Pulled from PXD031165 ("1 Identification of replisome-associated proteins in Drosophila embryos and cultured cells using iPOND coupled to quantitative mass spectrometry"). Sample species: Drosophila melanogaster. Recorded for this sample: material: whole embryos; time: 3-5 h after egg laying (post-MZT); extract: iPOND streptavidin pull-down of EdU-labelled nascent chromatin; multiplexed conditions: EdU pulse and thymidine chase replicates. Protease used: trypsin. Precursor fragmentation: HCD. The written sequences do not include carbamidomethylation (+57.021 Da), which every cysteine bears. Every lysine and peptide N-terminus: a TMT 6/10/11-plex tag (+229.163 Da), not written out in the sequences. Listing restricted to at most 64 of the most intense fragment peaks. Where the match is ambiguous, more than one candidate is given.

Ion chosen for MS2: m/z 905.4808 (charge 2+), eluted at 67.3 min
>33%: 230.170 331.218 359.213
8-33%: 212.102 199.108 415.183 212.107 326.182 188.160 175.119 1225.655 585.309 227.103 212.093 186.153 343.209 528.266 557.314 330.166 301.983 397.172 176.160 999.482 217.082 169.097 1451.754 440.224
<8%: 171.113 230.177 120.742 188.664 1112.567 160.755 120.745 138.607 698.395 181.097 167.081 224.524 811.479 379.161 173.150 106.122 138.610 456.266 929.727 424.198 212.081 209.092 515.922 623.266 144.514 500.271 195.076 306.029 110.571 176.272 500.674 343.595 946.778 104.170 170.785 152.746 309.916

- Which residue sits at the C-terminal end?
  Arginine, R.

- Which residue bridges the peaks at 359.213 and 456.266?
  The step is 97.053; proline (P) has residue mass 97.053 and matches it.

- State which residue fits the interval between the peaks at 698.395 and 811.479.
  They sit 113.084 apart, and that matches leucine or isoleucine (L/I) (residue mass 113.084).

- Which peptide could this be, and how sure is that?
  1) EPEPTSEILQNPAR (firm, 99%)

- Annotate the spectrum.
  175.119: y1, 230.170: intact tag, 326.182: y3-17, 330.166: internal SEI, 331.218: a1, 343.209: y3, 359.213: b1, 415.183: internal EPTS, 440.224: y4-17, 456.266: b2, 528.266: internal PTSEI, 557.314: a3, 585.309: b3, 698.395: y6, 811.479: y7, 999.482: b7, 1112.567: b8, 1225.655: b9, 1451.754: y13

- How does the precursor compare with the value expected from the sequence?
  Computed m/z 905.4808, giving 0.0 ppm error.

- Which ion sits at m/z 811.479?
  The peak at m/z 811.479 comes from y7, that is, the last 7 residues (ILQNPAR), charge 1+.

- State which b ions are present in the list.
  b1, b2, b3, b7, b8 and b9.

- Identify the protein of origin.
  26S proteasome non-ATPase regulatory subunit 1 (Rpn2, Q9V3P6), residues 937 to 950.